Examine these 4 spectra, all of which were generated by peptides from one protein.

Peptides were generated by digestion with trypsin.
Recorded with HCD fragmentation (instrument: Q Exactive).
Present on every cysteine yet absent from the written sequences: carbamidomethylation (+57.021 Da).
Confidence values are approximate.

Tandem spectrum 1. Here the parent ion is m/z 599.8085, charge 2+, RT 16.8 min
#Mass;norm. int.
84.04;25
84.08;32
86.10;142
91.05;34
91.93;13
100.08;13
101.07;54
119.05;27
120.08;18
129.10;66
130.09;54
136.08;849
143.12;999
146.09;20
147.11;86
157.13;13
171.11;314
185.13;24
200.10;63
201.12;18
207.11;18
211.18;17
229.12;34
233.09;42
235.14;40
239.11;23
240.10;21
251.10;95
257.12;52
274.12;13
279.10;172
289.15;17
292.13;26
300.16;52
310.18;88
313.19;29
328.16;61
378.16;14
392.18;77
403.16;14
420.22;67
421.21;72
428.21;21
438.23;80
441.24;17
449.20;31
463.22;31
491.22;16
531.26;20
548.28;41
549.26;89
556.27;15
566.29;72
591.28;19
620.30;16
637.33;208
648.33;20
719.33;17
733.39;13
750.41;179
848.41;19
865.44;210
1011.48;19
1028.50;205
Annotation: 143.12 a2 | 136.08 imm. Y | 171.11 b2 | 865.44 y7 | 637.33 y5 | 1028.50 y8 | 750.41 y6 | 279.10 YD internal | 86.10 imm. L/I | 251.10 YD-CO internal | 549.26 y4-NH3 | 310.18 y2 | 147.11 y1 | 438.23 y3 | 392.18 YDL internal | 566.29 y4 | 421.21 y3-NH3 | 420.22 y3-H2O | 129.10 y1-H2O | 200.10 AQ internal | 328.16 AQQ internal | 101.07 imm. Q | 130.09 y1-NH3 | 257.12 QQ internal | 300.16 DLA internal | 548.28 y4-H2O | 229.12 DL internal | 84.08 imm. K-NH3 | 463.22 YDLA internal | 449.20 b4 | 313.19 LAQ internal | 292.13 QY internal | 84.04 imm. Q-NH3 | 185.13 LA internal | 428.21 DLAQ internal | 1011.48 y8-NH3 | 848.41 y7-NH3 | 201.12 DL-CO internal | 441.24 LAQQ internal | 620.30 y5-NH3 | 491.22 AQQY internal | 378.16 VYD internal | 733.39 y6-NH3 | 157.13 LA-CO internal
Candidates: {"AVYDLAQQYK": "99%"}

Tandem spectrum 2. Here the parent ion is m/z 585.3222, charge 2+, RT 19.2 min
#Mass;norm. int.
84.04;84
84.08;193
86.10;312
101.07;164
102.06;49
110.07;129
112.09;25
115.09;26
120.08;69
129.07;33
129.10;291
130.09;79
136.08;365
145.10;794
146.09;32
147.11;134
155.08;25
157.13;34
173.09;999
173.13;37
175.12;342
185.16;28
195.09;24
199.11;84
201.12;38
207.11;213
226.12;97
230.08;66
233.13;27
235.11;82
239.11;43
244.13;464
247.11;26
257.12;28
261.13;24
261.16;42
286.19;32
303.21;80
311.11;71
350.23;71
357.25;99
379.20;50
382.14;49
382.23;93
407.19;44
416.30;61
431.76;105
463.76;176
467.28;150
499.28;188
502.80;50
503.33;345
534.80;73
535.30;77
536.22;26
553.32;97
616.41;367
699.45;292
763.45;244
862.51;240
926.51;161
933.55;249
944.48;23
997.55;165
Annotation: 173.09 b2 | 145.10 a2 | 244.13 b3 | 616.41 y5 | 136.08 imm. Y | 503.33 y4 | 175.12 y1 | 86.10 imm. L/I | 699.45 y6-CH4SO | 933.55 y8-CH4SO | 763.45 y6 | 862.51 y7-CH4SO | 207.11 AY-CO internal | 84.08 imm. K-NH3 | 499.28 y8^2 | 463.76 y7^2 | 997.55 y8 | 926.51 y7 | 467.28 y8-CH4SO^2 | 431.76 y7-CH4SO^2 | 553.32 precursor-CH4SO^2 | 226.12 b3-H2O | 382.23 y6^2 | 235.11 AY internal | 303.21 y2 | 535.30 y9^2+i | 534.80 y9^2 | 311.11 YM(+15.99) internal | 350.23 y6-CH4SO^2 | 416.30 y3 | 379.20 a4 | 502.80 y9-CH4SO^2 | 382.14 AYM(+15.99) internal | 407.19 b4 | 201.12 IS internal | 173.13 IS-CO internal | 286.19 y2-NH3 | 233.13 M(+15.99)I-CO internal | 536.22 b5-H2O | 155.08 b2-H2O | 112.09 imm. R-NH3 | 261.13 M(+15.99)I internal
Candidates: {"TAAYM(+15.99)ISIKR": "99%"}

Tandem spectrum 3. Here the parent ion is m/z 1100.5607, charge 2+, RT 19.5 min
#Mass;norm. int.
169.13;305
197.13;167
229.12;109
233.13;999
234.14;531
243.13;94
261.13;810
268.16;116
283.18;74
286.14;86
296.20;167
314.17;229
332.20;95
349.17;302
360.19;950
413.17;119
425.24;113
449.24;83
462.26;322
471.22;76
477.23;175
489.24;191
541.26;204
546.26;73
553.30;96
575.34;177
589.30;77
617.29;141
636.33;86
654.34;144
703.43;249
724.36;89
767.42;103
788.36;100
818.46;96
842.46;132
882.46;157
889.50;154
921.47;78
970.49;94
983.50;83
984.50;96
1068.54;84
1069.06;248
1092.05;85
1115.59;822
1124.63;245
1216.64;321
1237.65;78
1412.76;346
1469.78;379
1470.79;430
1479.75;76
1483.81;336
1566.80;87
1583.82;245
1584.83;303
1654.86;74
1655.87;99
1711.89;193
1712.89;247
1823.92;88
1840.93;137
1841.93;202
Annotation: 233.13 a2 | 360.19 b3 | 1115.59 y10 | 261.13 b2 | 234.14 y2 | 1470.79 y14+i | 1469.78 y14 | 1412.76 y13 | 462.26 y4 | 1216.64 y11 | 1584.83 y15+i | 349.17 y3 | 703.43 y6 | 1712.89 y17+i | 1583.82 y15 | 541.26 PEADK internal | 1841.93 y18+i | 1711.89 y17 | 489.24 b4 | 575.34 y5 | 296.20 b3-CH4SO | 197.13 b2-CH4SO | 889.50 y8 | 654.34 PEADKI internal | 617.29 b6 | 1840.93 y18 | 413.17 PEAD internal | 425.24 b4-CH4SO | 229.12 VE internal | 788.36 b8 | 1655.87 y16+i | 818.46 y7 | 553.30 b6-CH4SO | 332.20 a3 | 970.49 y19^2 | 724.36 b8-CH4SO | 1566.80 y15-NH3 | 286.14 VEG internal | 1092.05 precursor-NH3^2 | 589.30 a6 | 1654.86 y16 | 546.26 b5
Candidates: {"M(+15.99)IVEGANGPVTPEADKILDSK": "99%"}

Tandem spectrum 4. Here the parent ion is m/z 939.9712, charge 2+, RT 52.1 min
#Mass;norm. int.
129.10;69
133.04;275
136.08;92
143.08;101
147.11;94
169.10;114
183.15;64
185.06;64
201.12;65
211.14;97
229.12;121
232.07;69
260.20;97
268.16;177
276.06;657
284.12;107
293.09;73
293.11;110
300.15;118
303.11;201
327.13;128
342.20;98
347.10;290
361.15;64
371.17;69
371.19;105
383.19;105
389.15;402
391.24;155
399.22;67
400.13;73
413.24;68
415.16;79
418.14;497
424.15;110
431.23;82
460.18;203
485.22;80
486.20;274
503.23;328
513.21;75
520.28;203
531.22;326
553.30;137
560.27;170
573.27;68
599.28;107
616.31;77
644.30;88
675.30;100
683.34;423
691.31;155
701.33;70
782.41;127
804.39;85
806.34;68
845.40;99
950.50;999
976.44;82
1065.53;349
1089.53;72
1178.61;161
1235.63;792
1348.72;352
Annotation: 950.50 y8 | 1235.63 y11 | 276.06 CD internal | 418.14 b4 | 683.34 y5 | 389.15 CDL internal | 1348.72 y12 | 1065.53 y9 | 503.23 a5 | 531.22 b5 | 347.10 ACD internal | 133.04 imm. C(cam) | 520.28 y4 | 460.18 ACDL internal | 303.11 b3 | 268.16 PAV internal | 560.27 PAVYE internal | 1178.61 y10 | 691.31 PAVYEM internal | 391.24 y3 | 782.41 y6 | 229.12 DL internal | 169.10 PA internal | 293.11 YE internal | 424.15 YEM internal | 284.12 DPA internal | 383.19 GLDP internal | 143.08 b2 | 342.20 DLL internal | 260.20 y2 | 147.11 y1 | 136.08 imm. Y | 644.30 b6 | 431.23 PAVY internal | 616.31 a6 | 513.21 b5-H2O | 400.13 b4-H2O | 701.33 b7 | 232.07 AC internal | 129.10 y1-H2O | 399.22 DLLG internal | 201.12 DL-CO internal
Candidates: {"AACDLLGLDPAVYEMLK": "99%"}

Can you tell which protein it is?
Glutamate dehydrogenase (COPRO5265_0158, B5Y6Y1, Coprothermobacter proteolyticus).

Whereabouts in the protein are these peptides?
AACDLLGLDPAVYEMLK (18-34), MIVEGANGPVTPEADKILDSK (312-332), AVYDLAQQYK (382-391), TAAYMISIKR (396-405).

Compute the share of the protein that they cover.
Residues covered: 58; residues in the protein: 416; coverage: 14%.